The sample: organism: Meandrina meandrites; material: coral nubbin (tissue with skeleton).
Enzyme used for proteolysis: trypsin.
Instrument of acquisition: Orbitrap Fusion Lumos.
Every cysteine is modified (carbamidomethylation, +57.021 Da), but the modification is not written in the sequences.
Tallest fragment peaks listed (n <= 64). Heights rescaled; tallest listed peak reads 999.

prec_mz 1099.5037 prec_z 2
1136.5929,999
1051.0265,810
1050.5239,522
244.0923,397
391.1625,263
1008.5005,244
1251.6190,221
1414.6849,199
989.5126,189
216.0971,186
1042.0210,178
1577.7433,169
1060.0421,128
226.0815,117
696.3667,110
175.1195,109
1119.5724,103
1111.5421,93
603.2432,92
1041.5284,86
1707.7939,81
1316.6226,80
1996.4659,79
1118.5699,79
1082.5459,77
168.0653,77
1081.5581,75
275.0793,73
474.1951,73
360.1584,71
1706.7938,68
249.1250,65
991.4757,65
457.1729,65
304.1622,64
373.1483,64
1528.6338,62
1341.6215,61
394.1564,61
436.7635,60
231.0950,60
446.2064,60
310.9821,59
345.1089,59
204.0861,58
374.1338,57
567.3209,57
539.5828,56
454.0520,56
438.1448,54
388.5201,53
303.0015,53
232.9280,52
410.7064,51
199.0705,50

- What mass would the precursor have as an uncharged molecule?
  2196.993 Da, the result of (m/z minus 1.00728) times 2.

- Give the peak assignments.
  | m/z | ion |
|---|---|
| 567.3209 | y4 |
| 696.3667 | y5 |
| 1136.5929 | y9 |
| 1251.6190 | y10 |
| 1414.6849 | y11 |
| 1577.7433 | y12 |
| 1706.7938 | y13 |
| 244.0923 | b2 |
| 391.1625 | b3 |
| 1119.5724 | y9-NH3 |
| 226.0815 | b2-H2O |
| 373.1483 | b3-H2O |
| 374.1338 | b3-NH3 |
| 474.1951 | b4-H2O |
| 603.2432 | b5-H2O |
| 216.0971 | a2 |
| 231.0950 | int(TE) |
| 249.1250 | int(FT) |
| 1707.7939 | y13 isotope |

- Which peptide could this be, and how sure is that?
  1. NEFTEYYDPTLEETYRK - 0.99

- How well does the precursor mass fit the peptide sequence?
  Since the calculated m/z is 1099.4998, the error works out to +3.5 ppm.

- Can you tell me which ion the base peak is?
  The peak at m/z 1136.5929 belongs to y9, i.e. the last 9 residues (PTLEETYRK), charge 1+.

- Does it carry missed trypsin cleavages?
  The missed-cleavage count is 1, with no cut after R16.

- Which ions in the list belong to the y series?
  y4, y5, y9, y10, y11, y12 and y13.